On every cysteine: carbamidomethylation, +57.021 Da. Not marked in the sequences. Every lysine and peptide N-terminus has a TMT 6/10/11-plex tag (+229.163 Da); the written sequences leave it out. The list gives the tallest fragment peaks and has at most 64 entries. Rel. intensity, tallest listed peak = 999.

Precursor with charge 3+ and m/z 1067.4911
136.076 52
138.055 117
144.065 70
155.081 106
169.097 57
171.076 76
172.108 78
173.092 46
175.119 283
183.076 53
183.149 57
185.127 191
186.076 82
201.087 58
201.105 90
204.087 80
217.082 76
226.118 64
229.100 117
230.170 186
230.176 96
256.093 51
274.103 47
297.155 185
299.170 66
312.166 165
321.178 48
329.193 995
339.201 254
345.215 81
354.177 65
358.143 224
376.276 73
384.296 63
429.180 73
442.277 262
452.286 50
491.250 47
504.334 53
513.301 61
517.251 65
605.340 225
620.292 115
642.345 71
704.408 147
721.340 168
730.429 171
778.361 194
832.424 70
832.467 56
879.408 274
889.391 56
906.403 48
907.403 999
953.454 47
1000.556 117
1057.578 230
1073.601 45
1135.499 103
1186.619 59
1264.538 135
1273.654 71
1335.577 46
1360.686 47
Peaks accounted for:
ion	m/z
y1 +R	175.12
y3 +PG	329.19
y4 +L	442.28
y5 +Y	605.34
y6 +V	704.41
y7 +Q	832.47
y9 +PA	1000.56
y10 +G	1057.58
y11 +E	1186.62
y12 +S	1273.65
y13 +S	1360.69
b2 +TC	491.25
b3 +E	620.29
b4 +T	721.34
b5 +G	778.36
b6 +E	907.40
y3-NH3	312.17
b6-H2O	889.39
a6	879.41
int(GP)	155.08
int(PA)	169.10
int(EA-CO)	173.09
int(EA-H2O)	183.08
int(EA)	201.09
int(ES)	217.08
int(GPA)	226.12
int(ESG-H2O)	256.09
int(ESG)	274.10
int(PAQ)	297.16
int(AQV)	299.17
int(GPAQ)	354.18
imm. Y	136.08
intact tag	230.17
Rank 1: TCETGEPM(+15.99)EAESGDTSSEGPAQVYLPGR
Estimated probability: 90%
Modified residues: oxidation on M8
Elemental formula: C128[13C]4H207N34[15N]O53S2
Calculated monoisotopic mass: 3199.4124 Da
Explained intensity: 66%
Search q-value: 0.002
Protein: Glutamate-rich WD repeat-containing protein 1 (GRWD1, Q9BQ67)
Residues: 10-37
Organism: Homo sapiens
Stretches of unproven order: T1-C2, P7-T15, P20-A21, P26-G27

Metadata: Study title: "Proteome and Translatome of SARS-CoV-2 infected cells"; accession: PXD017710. The material is from Homo sapiens. Sample details: run type: fraction series; material: cells; fraction: 1. enzyme=trypsin. Instrument = Q Exactive HF; fragmentation = HCD.